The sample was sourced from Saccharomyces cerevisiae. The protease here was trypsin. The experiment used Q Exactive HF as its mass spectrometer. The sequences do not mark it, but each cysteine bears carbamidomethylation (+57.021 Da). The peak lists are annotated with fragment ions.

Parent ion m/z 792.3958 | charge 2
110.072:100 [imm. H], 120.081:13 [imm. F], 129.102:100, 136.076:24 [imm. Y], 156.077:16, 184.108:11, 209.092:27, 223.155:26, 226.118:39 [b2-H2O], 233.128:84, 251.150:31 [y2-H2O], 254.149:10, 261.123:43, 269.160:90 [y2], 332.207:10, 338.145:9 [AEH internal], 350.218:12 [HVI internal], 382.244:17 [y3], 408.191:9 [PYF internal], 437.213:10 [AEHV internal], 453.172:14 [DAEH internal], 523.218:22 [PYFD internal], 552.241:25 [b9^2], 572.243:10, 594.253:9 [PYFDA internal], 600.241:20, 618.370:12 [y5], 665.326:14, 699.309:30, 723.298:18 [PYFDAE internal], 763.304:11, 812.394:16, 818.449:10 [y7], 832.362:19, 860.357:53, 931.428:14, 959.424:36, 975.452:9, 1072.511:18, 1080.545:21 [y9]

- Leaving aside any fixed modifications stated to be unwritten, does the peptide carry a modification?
  None to report.

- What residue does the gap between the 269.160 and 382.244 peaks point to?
  A gap of 113.084 fits leucine or isoleucine (L/I), residue mass 113.084.

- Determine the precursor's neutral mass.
  1582.777 Da, where the mass equals 2 times (m/z − 1.00728).

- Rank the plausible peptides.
  DKPYFDAEHVIHI
Confidence in the match: firm, 99%